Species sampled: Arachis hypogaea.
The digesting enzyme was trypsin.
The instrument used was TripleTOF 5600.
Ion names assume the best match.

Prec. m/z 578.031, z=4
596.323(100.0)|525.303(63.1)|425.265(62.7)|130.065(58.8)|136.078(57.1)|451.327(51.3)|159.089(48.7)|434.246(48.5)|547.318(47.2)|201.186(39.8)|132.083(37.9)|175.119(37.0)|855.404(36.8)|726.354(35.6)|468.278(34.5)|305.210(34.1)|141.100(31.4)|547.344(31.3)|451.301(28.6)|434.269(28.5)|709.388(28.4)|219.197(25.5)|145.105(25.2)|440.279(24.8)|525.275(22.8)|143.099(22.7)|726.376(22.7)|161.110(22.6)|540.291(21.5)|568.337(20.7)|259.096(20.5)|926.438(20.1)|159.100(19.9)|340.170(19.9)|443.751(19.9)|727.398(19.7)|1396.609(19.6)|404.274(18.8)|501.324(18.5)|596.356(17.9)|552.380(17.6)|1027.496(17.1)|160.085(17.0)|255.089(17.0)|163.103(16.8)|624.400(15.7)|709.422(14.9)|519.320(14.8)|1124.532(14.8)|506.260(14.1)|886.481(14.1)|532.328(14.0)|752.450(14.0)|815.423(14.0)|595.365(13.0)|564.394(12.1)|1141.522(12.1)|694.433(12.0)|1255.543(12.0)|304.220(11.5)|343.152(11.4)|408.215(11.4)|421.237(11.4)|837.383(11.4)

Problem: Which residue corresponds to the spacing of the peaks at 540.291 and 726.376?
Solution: Gap: 186.085 | Match: tryptophan (W) | Residue mass: 186.079

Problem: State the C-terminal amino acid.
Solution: R (arginine).

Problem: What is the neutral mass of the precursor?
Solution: Computed: 2308.095 Da. Method: (m/z − 1.00728) × 4.

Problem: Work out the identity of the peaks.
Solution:
imm(Y): 136.078
imm(W): 159.089
y1+: 175.119
y3+: 425.265
a1+: 440.279
b1+: 468.278
b2+: 525.303
y4+: 540.291
a3+: 568.337
b3+: 596.323
b4+: 709.422
y5+: 726.376
y6+: 855.404
y7+: 926.438
y8+: 1027.496
y9-NH3+: 1124.532
y9+: 1141.522
y12-H2O+: 1396.609

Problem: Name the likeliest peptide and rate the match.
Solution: (itraq8)-YGAIWTGDNTAEWDHLR 0.99

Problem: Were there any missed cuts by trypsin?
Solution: There are none.

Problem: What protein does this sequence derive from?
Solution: Probable glucan 1,3-alpha-glucosidase (Ahy_B08g089200, A0A444XX03), residues 587 to 603 (shared; other genes: 2).

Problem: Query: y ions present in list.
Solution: y1, y3, y4, y5, y6, y7, y8 and y9.